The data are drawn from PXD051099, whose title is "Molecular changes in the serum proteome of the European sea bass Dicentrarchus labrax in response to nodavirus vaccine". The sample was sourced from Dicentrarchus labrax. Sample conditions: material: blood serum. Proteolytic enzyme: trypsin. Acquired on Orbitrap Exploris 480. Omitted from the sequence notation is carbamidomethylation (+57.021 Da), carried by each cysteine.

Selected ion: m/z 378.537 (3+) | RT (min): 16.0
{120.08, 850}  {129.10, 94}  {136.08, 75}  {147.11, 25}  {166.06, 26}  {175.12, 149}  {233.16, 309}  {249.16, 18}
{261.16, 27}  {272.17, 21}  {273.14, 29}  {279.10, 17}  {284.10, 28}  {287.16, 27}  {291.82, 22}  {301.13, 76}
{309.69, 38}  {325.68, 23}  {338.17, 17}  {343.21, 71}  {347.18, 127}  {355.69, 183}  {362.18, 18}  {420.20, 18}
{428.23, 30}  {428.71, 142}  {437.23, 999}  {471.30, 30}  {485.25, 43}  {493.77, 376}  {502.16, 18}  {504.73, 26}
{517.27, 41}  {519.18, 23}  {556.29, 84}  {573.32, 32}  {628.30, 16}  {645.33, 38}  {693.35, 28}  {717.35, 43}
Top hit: FIYHQNRR
Posterior probability: 99%
Not ruled out: nothing close
Modifications: none
Monoisotopic mass: 1132.5890 Da
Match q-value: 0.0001
Protein: Hephaestin (cp, A0A8C4EIT7)
Organism: Dicentrarchus labrax
Annotation:
{120.08, 850} [immonium F]  {129.10, 94} [n/a]  {136.08, 75} [immonium Y]  {147.11, 25} [n/a]  {166.06, 26} [n/a]  {175.12, 149} [y1]  {233.16, 309} [a2]  {249.16, 18} [n/a]
{261.16, 27} [b2]  {272.17, 21} [n/a]  {273.14, 29} [int(YH-CO)]  {279.10, 17} [n/a]  {284.10, 28} [n/a]  {287.16, 27} [y4 2+]  {291.82, 22} [y6 3+]  {301.13, 76} [int(YH)]
{309.69, 38} [n/a]  {325.68, 23} [n/a]  {338.17, 17} [n/a]  {343.21, 71} [n/a]  {347.18, 127} [y5-NH3 2+]  {355.69, 183} [y5 2+]  {362.18, 18} [n/a]  {420.20, 18} [n/a]
{428.23, 30} [y3-NH3]  {428.71, 142} [y6-NH3 2+]  {437.23, 999} [y6 2+]  {471.30, 30} [n/a]  {485.25, 43} [y7-NH3 2+]  {493.77, 376} [y7 2+]  {502.16, 18} [n/a]  {504.73, 26} [n/a]
{517.27, 41} [n/a]  {519.18, 23} [n/a]  {556.29, 84} [y4-NH3]  {573.32, 32} [y4]  {628.30, 16} [n/a]  {645.33, 38} [n/a]  {693.35, 28} [y5-NH3]  {717.35, 43} [n/a]